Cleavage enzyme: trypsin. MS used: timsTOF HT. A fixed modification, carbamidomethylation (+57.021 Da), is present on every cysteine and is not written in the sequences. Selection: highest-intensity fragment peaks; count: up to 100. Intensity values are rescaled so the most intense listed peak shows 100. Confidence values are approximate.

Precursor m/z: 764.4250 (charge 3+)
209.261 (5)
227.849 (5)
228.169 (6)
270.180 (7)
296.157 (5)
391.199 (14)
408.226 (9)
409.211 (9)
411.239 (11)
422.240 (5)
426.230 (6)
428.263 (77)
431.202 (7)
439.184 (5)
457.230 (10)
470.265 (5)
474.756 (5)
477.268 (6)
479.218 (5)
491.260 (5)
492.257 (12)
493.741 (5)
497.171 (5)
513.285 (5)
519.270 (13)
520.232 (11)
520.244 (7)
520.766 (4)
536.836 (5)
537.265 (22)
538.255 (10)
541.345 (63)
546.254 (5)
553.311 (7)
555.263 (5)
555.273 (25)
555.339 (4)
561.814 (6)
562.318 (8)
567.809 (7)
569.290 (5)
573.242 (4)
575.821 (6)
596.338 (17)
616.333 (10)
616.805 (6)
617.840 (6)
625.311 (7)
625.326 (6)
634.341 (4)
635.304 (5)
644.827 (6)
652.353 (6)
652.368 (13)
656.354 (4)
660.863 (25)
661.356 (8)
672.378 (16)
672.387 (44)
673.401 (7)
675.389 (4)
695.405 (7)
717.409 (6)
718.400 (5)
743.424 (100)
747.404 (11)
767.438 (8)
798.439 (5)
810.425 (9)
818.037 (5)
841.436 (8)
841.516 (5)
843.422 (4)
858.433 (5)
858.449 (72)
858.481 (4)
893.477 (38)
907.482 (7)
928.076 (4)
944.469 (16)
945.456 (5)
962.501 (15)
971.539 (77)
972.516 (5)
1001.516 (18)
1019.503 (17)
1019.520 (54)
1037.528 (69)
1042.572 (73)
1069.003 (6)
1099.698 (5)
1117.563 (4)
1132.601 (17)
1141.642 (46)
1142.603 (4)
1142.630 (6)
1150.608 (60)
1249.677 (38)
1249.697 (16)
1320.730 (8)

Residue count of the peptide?
The peptide has 22 residues.

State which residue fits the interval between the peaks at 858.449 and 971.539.
Delta = 113.090; match: leucine or isoleucine (L/I) (residue mass 113.084).

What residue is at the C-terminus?
Arginine, i.e. R.

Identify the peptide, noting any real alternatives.
  QPVTEPLQSGIVAIDAMIPVGR [99%]

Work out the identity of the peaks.
270.180 int GIV; 408.226 b4-H2O; 409.211 b4-NH3; 411.239 y4-NH3; 426.230 b4; 428.263 y4; 477.268 y9-H2O²⁺; 513.285 y10-NH3²⁺; 537.265 b5-H2O; 538.255 b5-NH3; 541.345 y5; 555.273 b5; 562.318 y11-H2O²⁺; 596.338 int PLQSGI; 635.304 b6-NH3; 672.387 y6; 743.424 y7; 747.404 b7-H2O; 841.436 y8-NH3; 858.449 y8; 893.477 b8; 962.501 b9-H2O; 971.539 y9; 1019.520 b10-H2O; 1037.528 b10; 1042.572 y10; 1132.601 b11-H2O; 1141.642 y11; 1150.608 b11; 1249.677 b12; 1320.730 b13

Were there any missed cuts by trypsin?
None present.

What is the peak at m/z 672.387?
At m/z 672.387 the ion is y6, which denotes the last 6 residues (MIPVGR), charge 1+.

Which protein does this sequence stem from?
ATP synthase subunit alpha (atpA, A0A3M7L6V7), residues 142 to 163.

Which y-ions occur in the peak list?
y4, y5, y6, y7, y8, y9, y10 and y11.